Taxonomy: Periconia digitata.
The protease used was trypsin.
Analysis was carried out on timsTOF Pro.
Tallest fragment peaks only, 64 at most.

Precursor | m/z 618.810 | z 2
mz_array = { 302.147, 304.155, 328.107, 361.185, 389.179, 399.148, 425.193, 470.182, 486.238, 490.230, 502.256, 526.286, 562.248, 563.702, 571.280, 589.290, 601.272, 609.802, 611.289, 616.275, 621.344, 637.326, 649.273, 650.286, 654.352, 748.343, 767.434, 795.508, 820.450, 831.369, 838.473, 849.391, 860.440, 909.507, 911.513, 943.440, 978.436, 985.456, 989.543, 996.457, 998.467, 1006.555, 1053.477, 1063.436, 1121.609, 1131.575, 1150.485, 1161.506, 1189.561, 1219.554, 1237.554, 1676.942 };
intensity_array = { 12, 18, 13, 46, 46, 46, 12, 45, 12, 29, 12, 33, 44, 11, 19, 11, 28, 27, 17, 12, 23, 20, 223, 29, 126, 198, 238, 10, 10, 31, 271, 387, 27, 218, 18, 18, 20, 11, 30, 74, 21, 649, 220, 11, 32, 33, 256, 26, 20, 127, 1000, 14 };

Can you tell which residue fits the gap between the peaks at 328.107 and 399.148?
Observed difference: 71.041. Matching residue: alanine (A). Residue mass: 71.037.

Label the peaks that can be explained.
328.107: b3+
399.148: b4+
470.182: b5+
609.802: p-H2O++
637.326: y5-NH3+
654.352: y5+
767.434: y6+
838.473: y7+
909.507: y8+
989.543: y9-NH3+
1006.555: y9+

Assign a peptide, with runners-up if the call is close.
DDPAALQEHLK [very strong]

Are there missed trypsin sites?
Count: 0.

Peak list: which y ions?
y5, y6, y7, y8 and y9.